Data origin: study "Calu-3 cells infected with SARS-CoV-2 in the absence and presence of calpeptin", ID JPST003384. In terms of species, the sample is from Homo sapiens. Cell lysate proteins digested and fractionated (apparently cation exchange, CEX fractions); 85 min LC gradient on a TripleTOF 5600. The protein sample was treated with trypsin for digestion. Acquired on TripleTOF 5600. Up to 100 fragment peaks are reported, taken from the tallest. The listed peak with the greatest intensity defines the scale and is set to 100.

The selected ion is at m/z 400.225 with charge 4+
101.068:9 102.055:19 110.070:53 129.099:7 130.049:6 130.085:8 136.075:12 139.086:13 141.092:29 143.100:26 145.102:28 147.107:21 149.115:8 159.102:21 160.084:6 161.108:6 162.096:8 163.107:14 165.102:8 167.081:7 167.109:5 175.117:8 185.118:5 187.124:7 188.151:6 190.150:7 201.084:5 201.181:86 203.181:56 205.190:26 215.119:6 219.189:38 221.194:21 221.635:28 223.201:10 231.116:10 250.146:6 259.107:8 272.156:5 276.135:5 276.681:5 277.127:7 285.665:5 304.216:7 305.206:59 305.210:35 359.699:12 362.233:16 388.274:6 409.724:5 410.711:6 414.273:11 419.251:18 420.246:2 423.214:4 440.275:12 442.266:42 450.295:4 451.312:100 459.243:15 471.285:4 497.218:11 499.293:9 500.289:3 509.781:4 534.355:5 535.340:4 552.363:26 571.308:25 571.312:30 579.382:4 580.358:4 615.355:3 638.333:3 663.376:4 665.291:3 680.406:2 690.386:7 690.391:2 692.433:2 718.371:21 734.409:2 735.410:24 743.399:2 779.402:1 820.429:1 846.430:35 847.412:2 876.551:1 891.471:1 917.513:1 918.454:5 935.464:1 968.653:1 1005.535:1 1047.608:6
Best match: (itraq8)-HEFQAETK(itraq8) 0.99
Modified residues: an iTRAQ 8-plex tag on the N-terminus and an iTRAQ 8-plex tag on K8; Theoretical neutral mass: 1596.8721 Da; Matched intensity: 37%; Backbone bonds with an ion: 7 of 7; Taxon: Homo sapiens; Precursor neutral mass: 1596.871 Da; Residues the ladder does not order: none
Annotation: [(101.068, "imm(Q)"), (102.055, "imm(E)"), (110.070, "imm(H)"), (221.635, "b1++"), (276.681, "y2++"), (305.210, "intact tag"), (359.699, "b3++"), (414.273, "a1"), (442.266, "b1"), (451.312, "y1"), (459.243, "b5++"), (534.355, "y2-H2O"), (535.340, "y2-NH3"), (552.363, "y2"), (571.312, "b2"), (690.386, "a3"), (718.371, "b3"), (735.410, "y4-NH3"), (846.430, "b4")]